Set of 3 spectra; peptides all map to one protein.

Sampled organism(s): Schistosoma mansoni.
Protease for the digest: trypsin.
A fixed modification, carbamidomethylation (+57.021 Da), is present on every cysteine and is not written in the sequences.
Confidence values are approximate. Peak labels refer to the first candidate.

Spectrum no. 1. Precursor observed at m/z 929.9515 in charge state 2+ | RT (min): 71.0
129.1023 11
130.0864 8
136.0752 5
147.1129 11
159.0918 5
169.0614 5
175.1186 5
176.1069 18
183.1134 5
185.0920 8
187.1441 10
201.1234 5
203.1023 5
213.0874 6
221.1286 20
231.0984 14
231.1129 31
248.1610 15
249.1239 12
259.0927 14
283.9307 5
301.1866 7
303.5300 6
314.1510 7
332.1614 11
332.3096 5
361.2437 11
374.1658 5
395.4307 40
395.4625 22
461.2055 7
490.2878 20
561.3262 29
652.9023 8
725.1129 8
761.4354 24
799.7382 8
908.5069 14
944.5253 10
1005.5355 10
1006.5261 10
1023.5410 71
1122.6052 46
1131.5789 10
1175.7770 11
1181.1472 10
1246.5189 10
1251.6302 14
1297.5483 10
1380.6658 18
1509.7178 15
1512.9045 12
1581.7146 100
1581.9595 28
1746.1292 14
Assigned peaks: 129.1023: y1-H2O; 130.0864: y1-NH3; 147.1129: y1; 183.1134: int TV-H2O; 185.0920: int TT-H2O; 201.1234: int TV; 203.1023: int TT; 213.0874: int TE-H2O; 221.1286: a2; 231.0984: int TE; 231.1129: b2-H2O; 248.1610: y2; 249.1239: b2; 259.0927: int EE; 332.1614: b3-H2O; 361.2437: y3; 461.2055: b4-H2O; 490.2878: y4; 561.3262: y5; 761.4354: y7; 908.5069: y8; 1005.5355: y9-H2O; 1006.5261: y9-NH3; 1023.5410: y9; 1122.6052: y10; 1251.6302: y11; 1380.6658: y12; 1509.7178: y13
Matches:
  FTTEEEVDFTVAELTK (0.99)

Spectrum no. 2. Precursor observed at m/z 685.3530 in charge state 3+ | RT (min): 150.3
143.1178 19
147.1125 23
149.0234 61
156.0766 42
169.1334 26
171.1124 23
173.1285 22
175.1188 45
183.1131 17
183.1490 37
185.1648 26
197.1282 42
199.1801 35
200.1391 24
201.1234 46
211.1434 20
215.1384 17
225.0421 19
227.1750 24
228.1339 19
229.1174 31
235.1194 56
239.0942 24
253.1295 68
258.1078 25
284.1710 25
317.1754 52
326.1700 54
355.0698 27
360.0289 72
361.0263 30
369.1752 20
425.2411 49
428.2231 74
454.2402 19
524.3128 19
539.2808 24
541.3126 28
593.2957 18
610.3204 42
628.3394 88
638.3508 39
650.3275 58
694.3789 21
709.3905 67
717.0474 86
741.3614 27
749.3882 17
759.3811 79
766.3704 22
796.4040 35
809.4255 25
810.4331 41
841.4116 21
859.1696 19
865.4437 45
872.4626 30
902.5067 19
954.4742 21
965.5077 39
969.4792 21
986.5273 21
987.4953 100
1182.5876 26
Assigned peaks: 147.1125: y1; 169.1334: a2; 197.1282: b2; 284.1710: y2; 326.1700: int PID; 425.2411: b4; 428.2231: y4; 524.3128: b5; 539.2808: int PIDVN; 541.3126: y5; 610.3204: y6-H2O; 628.3394: y6; 638.3508: b6; 709.3905: b7; 741.3614: y7-H2O; 759.3811: y7; 872.4626: y8; 954.4742: b9; 969.4792: y9-H2O; 987.4953: y9; 1182.5876: b11
Matches:
  VPIDVNAMNIDLMSISGHK (0.98)

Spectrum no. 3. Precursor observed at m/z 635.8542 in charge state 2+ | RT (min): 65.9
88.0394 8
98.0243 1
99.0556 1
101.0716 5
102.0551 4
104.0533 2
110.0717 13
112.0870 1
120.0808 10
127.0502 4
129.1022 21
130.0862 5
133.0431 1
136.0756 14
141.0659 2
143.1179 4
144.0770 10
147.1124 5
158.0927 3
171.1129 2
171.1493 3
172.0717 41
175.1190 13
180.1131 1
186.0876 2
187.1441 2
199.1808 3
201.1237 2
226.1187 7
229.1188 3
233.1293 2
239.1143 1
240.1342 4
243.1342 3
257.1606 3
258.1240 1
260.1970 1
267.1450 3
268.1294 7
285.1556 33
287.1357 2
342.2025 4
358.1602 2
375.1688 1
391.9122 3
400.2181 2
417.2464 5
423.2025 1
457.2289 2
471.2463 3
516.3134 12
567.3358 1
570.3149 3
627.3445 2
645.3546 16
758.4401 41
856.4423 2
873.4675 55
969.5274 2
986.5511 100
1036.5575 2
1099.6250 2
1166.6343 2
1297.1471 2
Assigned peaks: 88.0394: immonium D; 102.0551: immonium E; 112.0870: immonium R-NH3; 143.1179: int GI-CO; 144.0770: a2; 158.0927: y1-NH3; 171.1129: int GI; 172.0717: b2; 175.1190: y1; 201.1237: int LD-CO; 229.1188: int LD; 243.1342: int LE; 257.1606: a3; 267.1450: b3-H2O; 268.1294: b3-NH3; 285.1556: b3; 287.1357: y2-NH3; 342.2025: int ILD; 358.1602: int DLE; 400.2181: y3-NH3; 417.2464: y3; 457.2289: int DLEV; 471.2463: int LDLE; 516.3134: y4; 570.3149: y10-NH3 2+; 627.3445: p-NH3 2+; 645.3546: y5; 758.4401: y6; 856.4423: y7-NH3; 873.4675: y7; 969.5274: y8-NH3; 986.5511: y8; 1099.6250: y9
Matches:
  NGILDLEVLER (0.99)

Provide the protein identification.
cysteine desulfurase (G4LZ70).

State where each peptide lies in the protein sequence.
NGILDLEVLER (168-178), VPIDVNAMNIDLMSISGHK (227-245), FTTEEEVDFTVAELTK (400-415).

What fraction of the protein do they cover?
46 of 444 residues, which is 10%.